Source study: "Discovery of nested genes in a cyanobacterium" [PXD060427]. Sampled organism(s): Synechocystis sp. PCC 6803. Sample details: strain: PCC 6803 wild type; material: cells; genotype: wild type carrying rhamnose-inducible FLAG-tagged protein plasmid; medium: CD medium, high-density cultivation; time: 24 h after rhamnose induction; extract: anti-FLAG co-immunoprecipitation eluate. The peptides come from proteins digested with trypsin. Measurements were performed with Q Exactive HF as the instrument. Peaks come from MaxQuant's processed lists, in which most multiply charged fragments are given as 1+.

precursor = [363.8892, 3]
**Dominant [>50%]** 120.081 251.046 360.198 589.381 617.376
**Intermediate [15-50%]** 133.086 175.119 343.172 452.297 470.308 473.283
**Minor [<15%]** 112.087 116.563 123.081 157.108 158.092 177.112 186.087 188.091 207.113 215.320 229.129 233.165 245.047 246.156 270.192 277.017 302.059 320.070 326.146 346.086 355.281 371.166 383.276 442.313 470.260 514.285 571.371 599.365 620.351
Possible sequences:
1. RLLSFINAR, probability 0.99
Elemental formula: C49H84N16O12; Matched intensity: 76%; Protein match: Small ribosomal subunit protein uS15 (rpsO, P72866); Location: 65-73; Organism: Synechocystis sp.; Precursor neutral mass: 1088.646 Da; Stretches of unproven order: R1-L2
Annotation: 112.087 -> Imm-R-17; 120.081 -> Imm-F; 157.108 -> y1-18; 158.092 -> y1-17; 175.119 -> y1; 186.087 -> int NA; 229.129 -> y2-17; 246.156 -> y2; 270.192 -> b2; 343.172 -> y3-17; 355.281 -> a3; 360.198 -> y3; 383.276 -> b3; 442.313 -> a4; 452.297 -> b4-18; 470.308 -> b4; 473.283 -> y4; 589.381 -> a5; 599.365 -> b5-18; 617.376 -> b5; 620.351 -> y5